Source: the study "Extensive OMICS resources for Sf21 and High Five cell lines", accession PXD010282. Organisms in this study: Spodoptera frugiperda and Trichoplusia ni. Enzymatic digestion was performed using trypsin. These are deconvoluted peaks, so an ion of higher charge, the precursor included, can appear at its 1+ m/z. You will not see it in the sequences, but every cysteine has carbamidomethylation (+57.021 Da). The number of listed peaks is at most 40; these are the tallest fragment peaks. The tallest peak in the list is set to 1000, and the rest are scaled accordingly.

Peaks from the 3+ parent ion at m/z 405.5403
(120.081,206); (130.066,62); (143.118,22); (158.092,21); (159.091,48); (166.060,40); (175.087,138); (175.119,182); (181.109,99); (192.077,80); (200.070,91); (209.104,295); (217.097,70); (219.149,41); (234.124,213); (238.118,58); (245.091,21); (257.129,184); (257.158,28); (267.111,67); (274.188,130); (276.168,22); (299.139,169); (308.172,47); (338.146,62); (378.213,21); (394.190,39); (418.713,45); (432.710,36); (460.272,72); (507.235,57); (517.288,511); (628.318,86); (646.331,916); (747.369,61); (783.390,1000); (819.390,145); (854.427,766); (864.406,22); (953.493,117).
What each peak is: y1+ +R = 175.119, y2+ +V = 274.188, y4+ +GW = 517.288, y5+ +E = 646.331, y6+ +H = 783.390, y7+ +A = 854.427, y8+ +V = 953.493, y1-NH3+ = 158.092, y2-NH3+ = 257.158, y5-H2O+ = 628.318, y7-H2O++ = 418.713, b2-NH3+ = 245.091, a2+ = 234.124, int AH-CO = 181.109, int AH = 209.104, int HE = 267.111, int VAH = 308.172, int AHE = 338.146, immonium F = 120.081, immonium W = 159.091
Likeliest peptide: NFVAHEGWVR [99%]
Elemental formula: C56H79N17O14
Precursor error: -0.1 ppm
Matched intensity: 77%
Precursor neutral mass: 1213.599 Da
Order not shown by the fragments: N1-F2, G7-W8